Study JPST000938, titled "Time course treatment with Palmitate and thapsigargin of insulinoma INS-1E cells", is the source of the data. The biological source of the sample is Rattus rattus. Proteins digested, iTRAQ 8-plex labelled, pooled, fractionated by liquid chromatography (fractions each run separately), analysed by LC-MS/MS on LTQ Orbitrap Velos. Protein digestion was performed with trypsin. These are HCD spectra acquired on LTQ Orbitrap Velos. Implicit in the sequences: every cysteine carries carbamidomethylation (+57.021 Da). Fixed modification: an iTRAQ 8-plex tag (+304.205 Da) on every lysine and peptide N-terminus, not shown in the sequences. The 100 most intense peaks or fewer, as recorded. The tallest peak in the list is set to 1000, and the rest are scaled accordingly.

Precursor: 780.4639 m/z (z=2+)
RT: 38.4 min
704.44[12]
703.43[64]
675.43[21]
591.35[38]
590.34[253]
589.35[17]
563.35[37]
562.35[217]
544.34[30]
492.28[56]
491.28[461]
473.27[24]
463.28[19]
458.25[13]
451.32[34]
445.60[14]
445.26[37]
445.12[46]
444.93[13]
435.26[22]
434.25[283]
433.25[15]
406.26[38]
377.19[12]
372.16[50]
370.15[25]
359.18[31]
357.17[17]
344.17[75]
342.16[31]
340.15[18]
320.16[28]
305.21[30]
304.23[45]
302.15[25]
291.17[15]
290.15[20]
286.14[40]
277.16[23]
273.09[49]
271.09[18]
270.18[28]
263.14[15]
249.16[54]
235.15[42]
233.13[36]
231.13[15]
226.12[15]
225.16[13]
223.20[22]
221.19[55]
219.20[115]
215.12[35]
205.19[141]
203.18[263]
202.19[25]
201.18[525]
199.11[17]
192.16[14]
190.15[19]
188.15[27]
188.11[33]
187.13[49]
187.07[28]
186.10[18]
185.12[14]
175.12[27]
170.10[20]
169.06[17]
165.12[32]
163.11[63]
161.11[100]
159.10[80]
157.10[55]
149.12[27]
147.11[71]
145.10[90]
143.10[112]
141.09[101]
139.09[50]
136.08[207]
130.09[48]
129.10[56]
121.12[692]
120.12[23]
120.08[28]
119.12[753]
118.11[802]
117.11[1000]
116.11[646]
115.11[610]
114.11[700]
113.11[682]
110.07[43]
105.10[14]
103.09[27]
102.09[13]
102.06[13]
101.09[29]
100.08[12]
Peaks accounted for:
- 451.32: y1 +K
- 434.25: b1 +E
- 491.28: b2 +G
- 590.34: b3 +V
- 703.43: b4 +L
- 473.27: b2-H2O
- 406.26: a1
- 463.28: a2
- 562.35: a3
- 675.43: a4
- 270.18: internal-GVL
- 320.16: internal-YVG
- 102.06: imm. E
- 136.08: imm. Y
- 305.21: cleaved tag
- 113.11: reporter ion
- 114.11: reporter ion
- 115.11: reporter ion
- 116.11: reporter ion
- 117.11: reporter ion
- 118.11: reporter ion
- 119.12: reporter ion
- 120.12: reporter ion
- 121.12: reporter ion
- 435.26: b1 iso1
- 492.28: b2 iso1
- 563.35: a3 iso1
- 591.35: b3 iso1
- 704.44: b4 iso1
Top candidate: EGVLYVGSK
Reliability: very strong, 99%
Calculated monoisotopic mass: 1558.9180 Da
Error: -3.1 ppm
Intensity explained: 70%
Backbone bonds with an ion: 5 of 8
Precursor neutral mass: 1558.913 Da
Order taken from the database: Y5-S8